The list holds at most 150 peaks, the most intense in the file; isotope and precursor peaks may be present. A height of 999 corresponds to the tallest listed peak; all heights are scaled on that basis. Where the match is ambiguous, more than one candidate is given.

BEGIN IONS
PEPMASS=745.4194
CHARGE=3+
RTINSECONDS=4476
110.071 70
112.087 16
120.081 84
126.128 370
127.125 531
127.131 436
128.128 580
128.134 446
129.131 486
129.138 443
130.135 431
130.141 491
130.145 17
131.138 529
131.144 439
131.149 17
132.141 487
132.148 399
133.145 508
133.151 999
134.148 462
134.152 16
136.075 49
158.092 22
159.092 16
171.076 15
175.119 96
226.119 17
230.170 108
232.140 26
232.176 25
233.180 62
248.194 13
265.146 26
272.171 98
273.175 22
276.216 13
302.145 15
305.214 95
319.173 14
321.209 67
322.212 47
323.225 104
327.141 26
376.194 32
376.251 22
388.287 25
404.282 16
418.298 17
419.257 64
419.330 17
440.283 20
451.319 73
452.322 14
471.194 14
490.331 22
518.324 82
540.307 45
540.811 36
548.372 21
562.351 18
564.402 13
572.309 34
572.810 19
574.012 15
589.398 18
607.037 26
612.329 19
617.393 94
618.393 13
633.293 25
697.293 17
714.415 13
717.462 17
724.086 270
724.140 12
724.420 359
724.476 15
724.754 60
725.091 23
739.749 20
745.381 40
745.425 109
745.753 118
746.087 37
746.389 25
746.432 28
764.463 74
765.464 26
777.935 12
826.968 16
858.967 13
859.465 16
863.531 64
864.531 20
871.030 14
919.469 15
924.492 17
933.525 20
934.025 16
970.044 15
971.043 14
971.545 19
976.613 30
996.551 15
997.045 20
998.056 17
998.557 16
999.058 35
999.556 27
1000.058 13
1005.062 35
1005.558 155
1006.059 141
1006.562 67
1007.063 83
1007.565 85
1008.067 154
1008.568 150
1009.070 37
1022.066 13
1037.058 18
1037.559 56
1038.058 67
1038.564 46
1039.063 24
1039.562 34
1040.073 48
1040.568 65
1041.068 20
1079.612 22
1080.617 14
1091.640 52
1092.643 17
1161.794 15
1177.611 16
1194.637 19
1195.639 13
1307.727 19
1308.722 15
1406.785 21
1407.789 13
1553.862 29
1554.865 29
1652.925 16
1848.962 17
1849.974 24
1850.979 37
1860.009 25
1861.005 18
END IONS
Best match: unassigned
Precursor neutral mass: 2233.236 Da

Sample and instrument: The material is from Homo sapiens. For digestion, trypsin was used. The measurements used Orbitrap Exploris 480 as the mass spectrometer and HCD for fragmentation.